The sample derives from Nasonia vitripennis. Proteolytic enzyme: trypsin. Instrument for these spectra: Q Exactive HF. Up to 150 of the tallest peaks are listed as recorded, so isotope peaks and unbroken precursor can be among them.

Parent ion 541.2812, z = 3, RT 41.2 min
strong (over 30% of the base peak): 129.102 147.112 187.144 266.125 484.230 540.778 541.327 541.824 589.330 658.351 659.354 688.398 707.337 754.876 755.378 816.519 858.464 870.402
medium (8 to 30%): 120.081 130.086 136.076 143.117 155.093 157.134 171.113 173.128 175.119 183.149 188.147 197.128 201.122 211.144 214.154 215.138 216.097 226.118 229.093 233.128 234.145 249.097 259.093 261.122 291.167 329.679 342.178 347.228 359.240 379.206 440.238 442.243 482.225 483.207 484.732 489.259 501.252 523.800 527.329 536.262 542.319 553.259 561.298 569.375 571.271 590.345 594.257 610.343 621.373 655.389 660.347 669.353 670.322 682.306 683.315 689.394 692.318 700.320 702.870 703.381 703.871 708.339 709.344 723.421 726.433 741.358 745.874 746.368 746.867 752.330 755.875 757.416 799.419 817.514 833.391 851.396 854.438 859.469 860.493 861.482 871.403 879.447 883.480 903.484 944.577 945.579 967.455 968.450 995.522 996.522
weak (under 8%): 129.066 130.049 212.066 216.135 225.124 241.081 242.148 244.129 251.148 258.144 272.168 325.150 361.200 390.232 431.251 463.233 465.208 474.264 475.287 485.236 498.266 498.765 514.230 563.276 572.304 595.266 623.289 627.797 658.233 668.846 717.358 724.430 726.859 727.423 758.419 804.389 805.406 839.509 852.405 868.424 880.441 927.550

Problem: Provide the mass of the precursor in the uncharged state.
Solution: 1620.822 Da, from (m/z − 1.00728) × 3.

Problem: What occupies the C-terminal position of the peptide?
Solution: R (arginine).

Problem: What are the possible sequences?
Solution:
1) LGDNNLHTVPSDALR (confidence 99%)

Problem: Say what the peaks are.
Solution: 175.119 y1; 359.240 y3; 474.264 y4; 561.298 y5; 658.351 y6; 329.679 y6^2; 757.416 y7; 379.206 y7^2; 858.464 y8; 995.522 y9; 498.266 y9^2; 668.846 y12^2; 754.876 y14^2; 171.113 b2; 514.230 b5; 489.259 y9-18^2; 660.347 y12-17^2; 717.358 y13-18^2; 745.874 y14-18^2; 746.368 b7-18; 623.289 b12-18^2; 143.117 a2; 258.144 a3; 342.178 int(NNL); 498.765 y9^2 M+1; 659.354 y6 M+1; 755.378 y14^2 M+1; 755.875 y14^2 M+2; 758.419 y7 M+1; 859.469 y8 M+1; 996.522 y9 M+1